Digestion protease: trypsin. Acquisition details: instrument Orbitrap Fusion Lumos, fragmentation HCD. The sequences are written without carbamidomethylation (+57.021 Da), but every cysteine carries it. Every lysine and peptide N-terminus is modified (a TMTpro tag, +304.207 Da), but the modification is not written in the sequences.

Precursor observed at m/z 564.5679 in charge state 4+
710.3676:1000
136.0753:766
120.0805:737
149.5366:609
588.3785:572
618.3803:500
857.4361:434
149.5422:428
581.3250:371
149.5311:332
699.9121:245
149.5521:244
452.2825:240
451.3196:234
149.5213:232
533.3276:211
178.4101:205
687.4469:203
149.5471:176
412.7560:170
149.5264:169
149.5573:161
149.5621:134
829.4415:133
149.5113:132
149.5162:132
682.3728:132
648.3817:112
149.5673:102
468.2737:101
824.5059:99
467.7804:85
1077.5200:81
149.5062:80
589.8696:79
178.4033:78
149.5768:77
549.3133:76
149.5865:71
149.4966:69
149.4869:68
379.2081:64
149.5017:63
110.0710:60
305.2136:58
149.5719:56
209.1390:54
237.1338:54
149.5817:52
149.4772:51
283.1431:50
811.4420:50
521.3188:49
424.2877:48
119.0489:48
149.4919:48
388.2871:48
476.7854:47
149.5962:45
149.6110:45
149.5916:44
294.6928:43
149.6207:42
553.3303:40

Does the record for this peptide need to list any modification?
Modifications to report: none.

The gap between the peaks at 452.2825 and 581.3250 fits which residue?
The residue mass of glutamate (E) is 129.0426, which matches the gap of 129.0425.

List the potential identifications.
FEEFYGLLQHVHK, probability 99%

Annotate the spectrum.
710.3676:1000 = b3
136.0753:766 = imm. Y
120.0805:737 = imm. F
149.5366:609 = unknown
588.3785:572 = y2
618.3803:500 = y8++
857.4361:434 = b4
149.5422:428 = unknown
581.3250:371 = b2
149.5311:332 = unknown
699.9121:245 = y9++
149.5521:244 = unknown
452.2825:240 = b1
451.3196:234 = y1
149.5213:232 = unknown
533.3276:211 = y6++
178.4101:205 = unknown
687.4469:203 = y3
149.5471:176 = unknown
412.7560:170 = y4++
149.5264:169 = unknown
149.5573:161 = unknown
149.5621:134 = unknown
829.4415:133 = a4
149.5113:132 = unknown
149.5162:132 = unknown
682.3728:132 = a3
648.3817:112 = unknown
149.5673:102 = unknown
468.2737:101 = y5-NH3++
824.5059:99 = y4
467.7804:85 = unknown
1077.5200:81 = b6
149.5062:80 = unknown
589.8696:79 = y7++
178.4033:78 = unknown
149.5768:77 = unknown
549.3133:76 = unknown
149.5865:71 = unknown
149.4966:69 = unknown
149.4869:68 = unknown
379.2081:64 = internal-LQH
149.5017:63 = unknown
110.0710:60 = imm. H
305.2136:58 = tag ion
149.5719:56 = unknown
209.1390:54 = internal-HV-CO
237.1338:54 = internal-HV
149.5817:52 = unknown
149.4772:51 = unknown
283.1431:50 = unknown
811.4420:50 = unknown
521.3188:49 = unknown
424.2877:48 = a1
119.0489:48 = unknown
149.4919:48 = unknown
388.2871:48 = unknown
476.7854:47 = y5++
149.5962:45 = unknown
149.6110:45 = unknown
149.5916:44 = unknown
294.6928:43 = y2++
149.6207:42 = unknown
553.3303:40 = a2

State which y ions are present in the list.
y1, y2, y3, y4, y5, y6, y7, y8 and y9.